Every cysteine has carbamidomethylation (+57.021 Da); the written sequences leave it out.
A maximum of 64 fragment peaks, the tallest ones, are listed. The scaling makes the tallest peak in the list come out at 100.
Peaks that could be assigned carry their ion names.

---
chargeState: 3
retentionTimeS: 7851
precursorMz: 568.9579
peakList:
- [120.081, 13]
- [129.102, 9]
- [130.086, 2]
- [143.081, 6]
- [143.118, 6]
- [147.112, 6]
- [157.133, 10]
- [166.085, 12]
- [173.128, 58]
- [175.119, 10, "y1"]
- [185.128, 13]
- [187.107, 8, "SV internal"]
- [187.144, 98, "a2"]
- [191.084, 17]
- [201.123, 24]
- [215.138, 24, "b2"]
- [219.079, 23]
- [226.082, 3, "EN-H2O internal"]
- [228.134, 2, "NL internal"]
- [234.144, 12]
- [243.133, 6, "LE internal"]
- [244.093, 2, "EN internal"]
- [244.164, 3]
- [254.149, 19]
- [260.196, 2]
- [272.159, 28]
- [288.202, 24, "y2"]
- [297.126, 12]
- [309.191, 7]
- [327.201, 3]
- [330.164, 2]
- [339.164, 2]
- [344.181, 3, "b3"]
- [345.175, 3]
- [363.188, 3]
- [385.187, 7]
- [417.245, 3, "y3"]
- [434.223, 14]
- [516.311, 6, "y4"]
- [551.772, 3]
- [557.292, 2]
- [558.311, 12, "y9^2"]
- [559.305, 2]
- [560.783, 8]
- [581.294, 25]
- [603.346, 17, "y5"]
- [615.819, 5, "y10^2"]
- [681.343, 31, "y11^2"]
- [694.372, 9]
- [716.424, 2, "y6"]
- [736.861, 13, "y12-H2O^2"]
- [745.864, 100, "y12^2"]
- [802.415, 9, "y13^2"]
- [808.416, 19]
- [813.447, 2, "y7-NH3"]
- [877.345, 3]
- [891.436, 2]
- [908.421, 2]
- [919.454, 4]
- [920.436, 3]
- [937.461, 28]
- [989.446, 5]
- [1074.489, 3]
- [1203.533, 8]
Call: TLEMDRENLSVEIR (very high, 99%)
Modifications: none
Chemical formula: C70H121N21O26S
Precursor mass error: +0.4 ppm
Matched intensity: 46%
Source protein: Centromere protein F (CENPF, P49454)
Position in protein: 667-680
Taxon: Homo sapiens
Precursor neutral mass: 1703.852 Da
Order not shown by the fragments: R6-N8
Probably mixed in: SLENIFAESK (2+), giving y1 147.112, b2 201.123, y2 234.144, b3 330.164, y3 363.188, y4 434.223, b5 557.292, y5 581.294, y6 694.372, y7 808.416, y8 937.461

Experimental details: In terms of species, the sample is from Homo sapiens. The sample: strain: K562; treatment: none (nuclear proteome); extract: nuclear extract, FASP digest; method: label-free, SAX fractionation; fraction: SAX pH 8. The digestion used trypsin. Precursors were fragmented using HCD.